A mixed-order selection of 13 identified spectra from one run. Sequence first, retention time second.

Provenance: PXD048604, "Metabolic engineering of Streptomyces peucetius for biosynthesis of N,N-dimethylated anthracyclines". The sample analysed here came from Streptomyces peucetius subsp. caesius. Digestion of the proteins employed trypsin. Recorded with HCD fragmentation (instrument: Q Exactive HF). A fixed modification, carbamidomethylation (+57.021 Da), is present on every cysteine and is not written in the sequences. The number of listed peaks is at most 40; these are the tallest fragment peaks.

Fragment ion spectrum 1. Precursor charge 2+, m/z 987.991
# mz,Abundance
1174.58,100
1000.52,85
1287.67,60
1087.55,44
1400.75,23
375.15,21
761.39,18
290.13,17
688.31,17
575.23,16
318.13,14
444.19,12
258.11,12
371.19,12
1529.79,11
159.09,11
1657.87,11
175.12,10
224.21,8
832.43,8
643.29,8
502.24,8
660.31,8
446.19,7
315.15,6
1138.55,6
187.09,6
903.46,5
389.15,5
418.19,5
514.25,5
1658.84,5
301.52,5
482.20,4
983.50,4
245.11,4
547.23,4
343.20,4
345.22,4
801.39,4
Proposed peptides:
1. MWGAEIISSPAAGGSNTAVR (prob. 0.99)
Fragment assignments: {"immonium W": 159.09, "y1": 175.12, "a2": 290.13, "int(WGA)": 315.15, "b2": 318.13, "y3": 345.22, "int(GAEI)": 371.19, "b3": 375.15, "a4": 418.19, "int(WGAE)": 444.19, "b4": 446.19, "a5": 547.23, "b5": 575.23, "a6": 660.31, "b6": 688.31, "y8": 761.39, "b7": 801.39, "y9": 832.43, "y10": 903.46, "y11-NH3": 983.50, "y11": 1000.52, "y12": 1087.55, "y13": 1174.58, "y14": 1287.67, "y15": 1400.75, "y16": 1529.79}
Recorded at 49.3 min

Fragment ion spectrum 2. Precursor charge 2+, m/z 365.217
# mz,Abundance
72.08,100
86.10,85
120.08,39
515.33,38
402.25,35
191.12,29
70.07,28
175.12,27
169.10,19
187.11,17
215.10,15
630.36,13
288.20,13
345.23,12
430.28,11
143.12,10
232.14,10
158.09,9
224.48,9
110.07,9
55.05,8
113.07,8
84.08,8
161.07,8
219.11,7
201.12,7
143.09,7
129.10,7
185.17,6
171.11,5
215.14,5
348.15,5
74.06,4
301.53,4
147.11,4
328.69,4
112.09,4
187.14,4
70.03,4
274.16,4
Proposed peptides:
1. VDLGLGR (prob. 0.99)
Fragment assignments: {"immonium V": 72.08, "immonium L/I": 86.10, "immonium R-NH3": 112.09, "int(LG-CO)": 143.12, "y1-NH3": 158.09, "int(LG)": 171.11, "y1": 175.12, "a2": 187.11, "b2": 215.10, "y2": 232.14, "y3": 345.23, "y4": 402.25, "y5": 515.33, "y6": 630.36}
Recorded at 32.8 min

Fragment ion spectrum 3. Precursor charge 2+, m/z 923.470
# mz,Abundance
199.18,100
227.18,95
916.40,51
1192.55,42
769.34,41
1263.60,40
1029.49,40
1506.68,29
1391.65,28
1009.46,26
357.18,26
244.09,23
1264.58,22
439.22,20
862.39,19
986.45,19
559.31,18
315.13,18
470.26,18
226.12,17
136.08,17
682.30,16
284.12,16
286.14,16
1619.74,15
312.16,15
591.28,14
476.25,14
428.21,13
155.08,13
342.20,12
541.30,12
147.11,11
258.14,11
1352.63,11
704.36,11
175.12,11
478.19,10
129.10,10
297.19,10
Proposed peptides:
1. ILLDGAAYLFSNEYEK (prob. 0.99)
Fragment assignments: {"y1-H2O": 129.10, "immonium Y": 136.08, "y1": 147.11, "a2": 199.18, "b2": 227.18, "int(NE)": 244.09, "y2-H2O": 258.14, "int(LDG)": 286.14, "int(DGAA)": 315.13, "int(LLD)": 342.20, "int(LDGA)": 357.18, "y3": 439.22, "int(FSNE)": 478.19, "y5": 682.30, "y6": 769.34, "y7": 916.40, "y8": 1029.49, "y9": 1192.55, "y10": 1263.60, "y12": 1391.65, "y13": 1506.68}
Recorded at 64.1 min

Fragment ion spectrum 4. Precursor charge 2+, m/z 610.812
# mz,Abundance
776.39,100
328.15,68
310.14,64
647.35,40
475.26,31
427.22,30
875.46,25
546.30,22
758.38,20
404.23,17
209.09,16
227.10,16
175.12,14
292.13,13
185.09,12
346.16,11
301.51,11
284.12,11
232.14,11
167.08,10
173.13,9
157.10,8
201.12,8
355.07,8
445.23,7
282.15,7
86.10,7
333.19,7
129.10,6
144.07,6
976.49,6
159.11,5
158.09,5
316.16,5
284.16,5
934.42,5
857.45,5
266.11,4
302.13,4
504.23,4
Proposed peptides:
1. [Acetyl]-TTTVETAAATGR (prob. 0.99)
Fragment assignments: {"b1": 144.07, "y1-NH3": 158.09, "int(TV-CO)": 173.13, "y1": 175.12, "int(TV)": 201.12, "b2-H2O": 227.10, "y2": 232.14, "y3-NH3": 316.16, "b3-H2O": 328.15, "y3": 333.19, "b3": 346.16, "y4": 404.23, "b4-H2O": 427.22, "b4": 445.23, "y5": 475.26, "y6": 546.30, "y7": 647.35, "y8-H2O": 758.38, "y8": 776.39, "y9-H2O": 857.45, "y9": 875.46}
Recorded at 30.5 min

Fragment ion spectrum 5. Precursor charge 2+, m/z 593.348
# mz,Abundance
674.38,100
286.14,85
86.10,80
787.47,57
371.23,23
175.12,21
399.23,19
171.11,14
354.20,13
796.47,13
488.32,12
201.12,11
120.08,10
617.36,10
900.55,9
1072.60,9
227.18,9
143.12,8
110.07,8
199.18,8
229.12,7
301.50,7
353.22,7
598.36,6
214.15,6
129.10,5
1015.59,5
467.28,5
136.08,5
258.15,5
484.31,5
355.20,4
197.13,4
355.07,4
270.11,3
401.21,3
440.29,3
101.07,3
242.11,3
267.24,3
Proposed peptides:
1. LGDLLGETLVR (prob. 0.99)
Fragment assignments: {"immonium L/I": 86.10, "a2": 143.12, "b2": 171.11, "y1": 175.12, "int(LL-CO)": 199.18, "int(DL-CO)": 201.12, "int(LL)": 227.18, "int(DL)": 229.12, "a3": 258.15, "b3": 286.14, "a4": 371.23, "b4": 399.23, "int(LGET)": 401.21, "y4": 488.32, "y5": 617.36, "y6": 674.38, "y7": 787.47, "y8": 900.55, "y9": 1015.59, "y10": 1072.60}
Recorded at 53.2 min

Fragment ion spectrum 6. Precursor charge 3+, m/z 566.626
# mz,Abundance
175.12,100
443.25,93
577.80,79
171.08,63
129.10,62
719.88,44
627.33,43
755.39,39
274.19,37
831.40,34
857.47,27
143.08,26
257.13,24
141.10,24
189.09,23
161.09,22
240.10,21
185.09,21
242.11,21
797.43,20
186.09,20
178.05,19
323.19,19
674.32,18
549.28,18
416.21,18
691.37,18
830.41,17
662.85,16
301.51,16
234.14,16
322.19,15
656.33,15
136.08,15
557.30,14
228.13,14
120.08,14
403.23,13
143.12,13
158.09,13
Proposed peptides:
1. STAGGAVGPDAPASRLDR (prob. 0.99)
Fragment assignments: {"y1-NH3": 158.09, "a2": 161.09, "b2-H2O": 171.08, "y1": 175.12, "int(AGG)": 186.09, "b2": 189.09, "int(GAV)": 228.13, "b3-H2O": 242.11, "int(AGGA)": 257.13, "y3": 403.23, "y8++": 443.25, "y10++": 549.28, "y11++": 577.80, "y12++": 627.33, "y13++": 662.85, "y14++": 691.37, "y15++": 719.88, "y16++": 755.39, "y7-NH3": 797.43}
Recorded at 26.3 min

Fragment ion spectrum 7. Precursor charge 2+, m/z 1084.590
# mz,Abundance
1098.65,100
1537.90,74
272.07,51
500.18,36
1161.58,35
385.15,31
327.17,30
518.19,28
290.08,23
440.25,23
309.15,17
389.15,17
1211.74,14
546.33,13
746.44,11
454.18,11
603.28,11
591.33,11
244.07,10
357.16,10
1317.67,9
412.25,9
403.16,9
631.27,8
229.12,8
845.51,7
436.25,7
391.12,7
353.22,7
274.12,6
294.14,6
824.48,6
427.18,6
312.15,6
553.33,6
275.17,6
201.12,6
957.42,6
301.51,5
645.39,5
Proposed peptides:
1. ECLDIPTQIPGVVTVSALGAK (prob. 0.99)
Fragment assignments: {"y2-NH3": 201.12, "int(LD)": 229.12, "b2-H2O": 272.07, "int(CL)": 274.12, "y3": 275.17, "b2": 290.08, "int(PTQ-H2O)": 309.15, "int(PTQ)": 327.17, "int(PGVV)": 353.22, "b3-H2O": 385.15, "int(CLD)": 389.15, "b3": 403.16, "int(IPTQ)": 440.25, "b4-H2O": 500.18, "b4": 518.19, "y6": 546.33, "int(PGVVTV)": 553.33, "a5": 603.28, "b5": 631.27, "y7": 645.39, "y8": 746.44, "y9": 845.51, "b8": 957.42, "y12": 1098.65, "y13": 1211.74, "y16": 1537.90}
Recorded at 63.4 min

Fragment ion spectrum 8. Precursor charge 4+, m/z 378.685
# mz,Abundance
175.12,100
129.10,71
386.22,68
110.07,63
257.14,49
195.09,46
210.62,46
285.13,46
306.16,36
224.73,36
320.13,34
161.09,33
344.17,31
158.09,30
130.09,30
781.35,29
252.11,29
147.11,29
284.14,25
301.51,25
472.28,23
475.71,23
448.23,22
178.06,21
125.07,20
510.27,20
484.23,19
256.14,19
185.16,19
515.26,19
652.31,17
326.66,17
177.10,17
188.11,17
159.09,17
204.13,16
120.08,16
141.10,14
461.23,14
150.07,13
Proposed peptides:
1. GHGPVPWEHEPNR (prob. 0.99)
Fragment assignments: {"immonium H": 110.07, "y1-NH3": 158.09, "immonium W": 159.09, "y1": 175.12, "b2": 195.09, "b3": 252.11, "int(PW-CO)": 256.14, "int(PW)": 284.14, "y5++": 326.66, "y3": 386.22, "b5": 448.23, "y7-NH3++": 475.71, "y7++": 484.23, "y4": 515.26, "y5": 652.31, "y6": 781.35}
Recorded at 26.1 min

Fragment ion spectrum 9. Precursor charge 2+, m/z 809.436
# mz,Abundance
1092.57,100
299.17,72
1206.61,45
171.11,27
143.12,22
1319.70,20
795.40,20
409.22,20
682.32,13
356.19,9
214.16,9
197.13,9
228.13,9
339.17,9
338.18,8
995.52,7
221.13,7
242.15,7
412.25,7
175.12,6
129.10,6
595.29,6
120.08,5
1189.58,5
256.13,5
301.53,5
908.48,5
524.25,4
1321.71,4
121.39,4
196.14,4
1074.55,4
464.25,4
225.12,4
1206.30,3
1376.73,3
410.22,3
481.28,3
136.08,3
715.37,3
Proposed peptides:
1. AVQINPSILSADFSR (prob. 0.99)
Fragment assignments: {"immonium F": 120.08, "a2": 143.12, "b2": 171.11, "y1": 175.12, "int(QI-CO)": 214.16, "int(VQ)": 228.13, "int(QI)": 242.15, "b3": 299.17, "int(QIN)": 356.19, "y3": 409.22, "b4": 412.25, "y4": 524.25, "y5": 595.29, "y6": 682.32, "y13-H2O++": 715.37, "y7": 795.40, "y8": 908.48, "y9": 995.52, "y10-H2O": 1074.55, "y10": 1092.57, "y11-NH3": 1189.58, "y11": 1206.61, "y12": 1319.70}
Recorded at 55.7 min

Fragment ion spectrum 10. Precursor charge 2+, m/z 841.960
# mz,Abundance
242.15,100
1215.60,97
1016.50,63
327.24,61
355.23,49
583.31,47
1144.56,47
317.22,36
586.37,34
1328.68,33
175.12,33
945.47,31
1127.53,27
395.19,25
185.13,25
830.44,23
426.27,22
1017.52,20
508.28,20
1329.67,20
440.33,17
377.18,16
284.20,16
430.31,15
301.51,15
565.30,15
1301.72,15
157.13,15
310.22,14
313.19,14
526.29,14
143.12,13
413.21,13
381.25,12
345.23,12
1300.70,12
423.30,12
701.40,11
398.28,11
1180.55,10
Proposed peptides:
1. LAGLLAQADEDQLAVR (prob. 0.99)
Fragment assignments: {"a2": 157.13, "y1": 175.12, "b2": 185.13, "b3": 242.15, "int(GLL)": 284.20, "int(LAQ)": 313.19, "a4": 327.24, "y3": 345.23, "b4": 355.23, "int(LLAQ)": 426.27, "y5": 586.37, "y6": 701.40, "y7": 830.44, "y8": 945.47, "y9": 1016.50, "y10-NH3": 1127.53, "y10": 1144.56, "y11": 1215.60, "y12": 1328.68}
Recorded at 50.5 min

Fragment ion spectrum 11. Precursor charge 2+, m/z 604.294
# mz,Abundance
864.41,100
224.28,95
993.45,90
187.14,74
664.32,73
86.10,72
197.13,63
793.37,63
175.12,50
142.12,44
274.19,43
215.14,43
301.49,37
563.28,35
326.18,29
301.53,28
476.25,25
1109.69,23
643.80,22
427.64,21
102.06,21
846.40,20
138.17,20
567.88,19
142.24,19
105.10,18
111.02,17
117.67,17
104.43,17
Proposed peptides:
1. LTEAETSETAR (prob. 0.99)
Fragment assignments: {"immonium L/I": 86.10, "immonium E": 102.06, "y1": 175.12, "a2": 187.14, "b2-H2O": 197.13, "b2": 215.14, "b3-H2O": 326.18, "y4": 476.25, "y5": 563.28, "y6": 664.32, "y7": 793.37, "y8-H2O": 846.40, "y8": 864.41, "y9": 993.45}
Recorded at 18.8 min

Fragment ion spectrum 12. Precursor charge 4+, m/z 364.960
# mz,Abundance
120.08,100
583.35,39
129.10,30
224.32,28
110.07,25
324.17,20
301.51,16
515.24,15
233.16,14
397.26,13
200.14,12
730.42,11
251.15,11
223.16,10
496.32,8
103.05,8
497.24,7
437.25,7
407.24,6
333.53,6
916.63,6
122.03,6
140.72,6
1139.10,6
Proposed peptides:
1. AKAEDVLFSVHLK (prob. 0.99)
Fragment assignments: {"immonium H": 110.07, "immonium F": 120.08, "y1-H2O": 129.10, "b2": 200.14, "int(HL-CO)": 223.16, "int(HL)": 251.15, "int(SVH)": 324.17, "y3": 397.26, "y4": 496.32, "b5-H2O": 497.24, "b5": 515.24, "y5": 583.35, "y6": 730.42}
Recorded at 44.2 min

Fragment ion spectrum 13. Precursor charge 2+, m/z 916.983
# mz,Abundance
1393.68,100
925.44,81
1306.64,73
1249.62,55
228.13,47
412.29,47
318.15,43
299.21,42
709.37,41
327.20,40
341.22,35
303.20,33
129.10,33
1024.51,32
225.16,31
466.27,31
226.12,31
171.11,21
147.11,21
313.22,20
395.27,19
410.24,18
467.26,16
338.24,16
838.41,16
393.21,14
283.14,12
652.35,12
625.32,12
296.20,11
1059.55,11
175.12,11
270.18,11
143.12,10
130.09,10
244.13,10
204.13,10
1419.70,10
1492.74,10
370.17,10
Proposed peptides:
1. LGLGVSGPQVSEGWYGVK (prob. 0.98)
Fragment assignments: {"y1-H2O": 129.10, "y1-NH3": 130.09, "a2": 143.12, "y1": 147.11, "b2": 171.11, "int(PQ)": 226.12, "int(QV)": 228.13, "int(GVS)": 244.13, "int(LGV)": 270.18, "int(GPQ)": 283.14, "y3": 303.20, "a4": 313.22, "int(GLGV)": 327.20, "b4": 341.22, "int(SGPQ)": 370.17, "y4": 466.27, "y11++": 625.32, "y5": 652.35, "y6": 709.37, "y7": 838.41, "y8": 925.44, "y9": 1024.51, "y11": 1249.62, "y12": 1306.64, "y13": 1393.68, "y14": 1492.74}
Recorded at 53.9 min